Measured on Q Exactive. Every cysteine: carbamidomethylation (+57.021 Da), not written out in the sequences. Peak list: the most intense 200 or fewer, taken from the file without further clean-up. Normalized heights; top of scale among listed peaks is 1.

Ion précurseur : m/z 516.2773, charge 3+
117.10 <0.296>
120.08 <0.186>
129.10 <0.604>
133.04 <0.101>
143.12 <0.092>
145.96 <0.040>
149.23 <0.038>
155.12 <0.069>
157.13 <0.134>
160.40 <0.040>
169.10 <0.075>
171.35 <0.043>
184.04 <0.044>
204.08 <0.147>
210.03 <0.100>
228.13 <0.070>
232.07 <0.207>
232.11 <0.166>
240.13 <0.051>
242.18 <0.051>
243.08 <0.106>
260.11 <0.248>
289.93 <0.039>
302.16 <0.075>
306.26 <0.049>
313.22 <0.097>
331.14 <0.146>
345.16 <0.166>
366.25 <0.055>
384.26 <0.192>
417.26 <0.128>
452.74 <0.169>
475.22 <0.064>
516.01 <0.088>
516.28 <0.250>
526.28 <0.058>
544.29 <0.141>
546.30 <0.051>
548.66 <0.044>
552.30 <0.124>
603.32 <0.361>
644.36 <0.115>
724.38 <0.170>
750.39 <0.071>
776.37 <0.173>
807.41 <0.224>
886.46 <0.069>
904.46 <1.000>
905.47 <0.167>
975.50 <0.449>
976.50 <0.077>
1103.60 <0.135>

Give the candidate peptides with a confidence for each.
VCAIKAPGFGENRK
Confidence: 99%
Competing matches: -

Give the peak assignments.
* 120.08 = imm. F
* 129.10 = y1-H2O
* 133.04 = imm. C(cam)
* 169.10 = AP internal
* 204.08 = CA-CO internal
* 232.07 = CA internal
* 232.11 = a2
* 242.18 = IK internal
* 260.11 = b2
* 302.16 = y5 2+
* 313.22 = AIK internal
* 331.14 = b3
* 345.16 = CAI internal
* 384.26 = AIKA internal
* 417.26 = y3
* 452.74 = y8 2+
* 516.28 = prec 3+
* 546.30 = y4
* 552.30 = y10 2+
* 603.32 = y5
* 644.36 = y12 2+
* 724.38 = y13 2+
* 750.39 = y6
* 807.41 = y7
* 904.46 = y8
* 905.47 = y8 isotope
* 975.50 = y9
* 976.50 = y9 isotope
* 1103.60 = y10

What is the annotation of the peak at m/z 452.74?
m/z 452.74 is assigned as y8 2+, that is, the last 8 residues (PGFGENRK), charge 2+.